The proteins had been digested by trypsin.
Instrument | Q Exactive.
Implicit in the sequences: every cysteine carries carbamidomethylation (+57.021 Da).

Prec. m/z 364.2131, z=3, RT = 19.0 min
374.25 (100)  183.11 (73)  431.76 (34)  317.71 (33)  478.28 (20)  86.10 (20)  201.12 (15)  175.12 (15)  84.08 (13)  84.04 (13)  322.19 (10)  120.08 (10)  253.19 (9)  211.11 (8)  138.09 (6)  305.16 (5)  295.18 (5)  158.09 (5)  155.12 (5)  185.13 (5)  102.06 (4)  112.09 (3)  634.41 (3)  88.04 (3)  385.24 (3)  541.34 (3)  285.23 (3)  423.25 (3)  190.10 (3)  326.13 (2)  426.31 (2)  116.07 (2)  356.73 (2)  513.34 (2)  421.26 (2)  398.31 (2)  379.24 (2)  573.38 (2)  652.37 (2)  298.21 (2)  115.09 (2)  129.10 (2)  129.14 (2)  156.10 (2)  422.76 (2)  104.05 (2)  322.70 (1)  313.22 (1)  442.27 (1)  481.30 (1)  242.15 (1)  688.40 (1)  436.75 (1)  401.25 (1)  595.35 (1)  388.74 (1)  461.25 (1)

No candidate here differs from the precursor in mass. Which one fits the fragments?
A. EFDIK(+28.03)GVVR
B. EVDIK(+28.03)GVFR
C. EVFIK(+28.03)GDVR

B (EVDIK(+28.03)GVFR).

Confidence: 0.90
Peaks accounted for: 84.04 imm(E-18); 86.10 imm(L/I); 88.04 imm(D); 102.06 a(1); 112.09 imm(R-17); 120.08 imm(F); 158.09 y(1)-17; 175.12 y(1); 201.12 a(2); 211.11 b(2)-18; 305.16 y(2)-17; 313.22 internal-K(+28.03)GV; 317.71 y(5)^2+; 322.19 y(2); 326.13 b(3)-18; 374.25 y(6)^2+; 385.24 internal-DIK(+28.03); 421.26 y(3); 422.76 y(7)-18^2+; 423.25 y(7)-17^2+; 426.31 internal-IK(+28.03)GV; 431.76 y(7)^2+; 442.27 internal-DIK(+28.03)G; 478.28 y(4); 481.30 y(8)^2+; 595.35 b(5)-18; 634.41 y(5); 652.37 b(6)-18